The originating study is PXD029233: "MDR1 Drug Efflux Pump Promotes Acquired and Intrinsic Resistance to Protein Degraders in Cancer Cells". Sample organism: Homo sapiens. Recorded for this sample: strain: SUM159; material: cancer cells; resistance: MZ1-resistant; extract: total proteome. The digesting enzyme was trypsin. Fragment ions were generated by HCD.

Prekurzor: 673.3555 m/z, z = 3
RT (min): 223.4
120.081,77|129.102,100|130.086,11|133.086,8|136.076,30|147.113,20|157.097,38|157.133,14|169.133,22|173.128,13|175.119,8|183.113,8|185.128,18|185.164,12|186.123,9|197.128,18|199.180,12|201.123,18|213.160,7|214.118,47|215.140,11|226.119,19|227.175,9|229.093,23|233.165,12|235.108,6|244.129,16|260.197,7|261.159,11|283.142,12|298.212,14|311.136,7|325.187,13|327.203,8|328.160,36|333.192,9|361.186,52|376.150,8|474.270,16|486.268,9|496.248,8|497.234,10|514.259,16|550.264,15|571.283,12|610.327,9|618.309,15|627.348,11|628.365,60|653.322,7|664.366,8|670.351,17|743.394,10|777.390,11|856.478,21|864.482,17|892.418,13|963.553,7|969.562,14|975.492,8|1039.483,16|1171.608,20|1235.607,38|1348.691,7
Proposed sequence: [+43.0058]-ISVNNVLPVFDNLM[+15.9949]QQK
Est. probability: 0.85
Also possible: none in contention
Chemical formula: C88H144N24O28S
Precursor mass error: +7.1 ppm
Intensity explained: 46%
Backbone bonds with an ion: 10 of 16
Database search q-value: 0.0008
Annotation: 120.081 is immonium F | 129.102 is a1 | 130.086 is y1-NH3 | 147.113 is y1 | 157.097 is b1 | 226.119 is b2-H2O | 244.129 is b2 | 325.187 is b3-H2O | 327.203 is internal NVL | 328.160 is internal VNN | 486.268 is y4-CH4SO | 550.264 is y4 | 571.283 is b5 | 618.309 is y10++ | 653.322 is b6-NH3 | 670.351 is b6 | 777.390 is y6 | 892.418 is y7 | 975.492 is y8-CH4SO | 1039.483 is y8 | 1171.608 is y10-CH4SO | 1235.607 is y10 | 1348.691 is y11